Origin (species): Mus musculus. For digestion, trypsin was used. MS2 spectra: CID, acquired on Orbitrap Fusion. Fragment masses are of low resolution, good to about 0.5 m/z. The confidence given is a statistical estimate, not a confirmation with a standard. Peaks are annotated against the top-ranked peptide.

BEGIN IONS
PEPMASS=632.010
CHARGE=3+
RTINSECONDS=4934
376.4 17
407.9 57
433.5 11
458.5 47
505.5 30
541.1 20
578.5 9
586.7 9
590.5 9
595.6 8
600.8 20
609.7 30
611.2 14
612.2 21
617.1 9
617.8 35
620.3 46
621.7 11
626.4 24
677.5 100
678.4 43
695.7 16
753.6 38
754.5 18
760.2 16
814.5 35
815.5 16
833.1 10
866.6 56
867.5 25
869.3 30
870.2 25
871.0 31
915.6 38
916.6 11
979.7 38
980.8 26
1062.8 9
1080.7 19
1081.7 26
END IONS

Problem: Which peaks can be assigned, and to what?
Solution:
y4	677.5
y5²⁺	407.9
b5	866.6
y6²⁺	458.5
y3	620.3
y4 M+1	678.4
y6	915.6
b4	753.6
b6	979.7
y5	814.5
b8²⁺	609.7
y2	505.5
b6 M+1	980.8
b5 M+1	867.5
parent-H2O³⁺	626.4
b7²⁺	541.1
b7	1080.7
b4 M+1	754.5
y1	376.4
y5 M+1	815.5
b11²⁺	760.2
b10²⁺	695.7
y6 M+1	916.6
b3	590.5

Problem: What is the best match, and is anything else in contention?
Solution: [TMT6plex]-SLC[Carbamidomethyl]YIITHGDEK[TMT6plex], 99%

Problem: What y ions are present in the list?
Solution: y1, y2, y3, y4, y5 and y6.

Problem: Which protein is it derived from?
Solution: Myosin regulatory light chain 2, atrial isoform (Myl7, Q9QVP4), residues 162 to 173.

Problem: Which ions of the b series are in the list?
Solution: b3, b4, b5, b6, b7, b8, b10 and b11.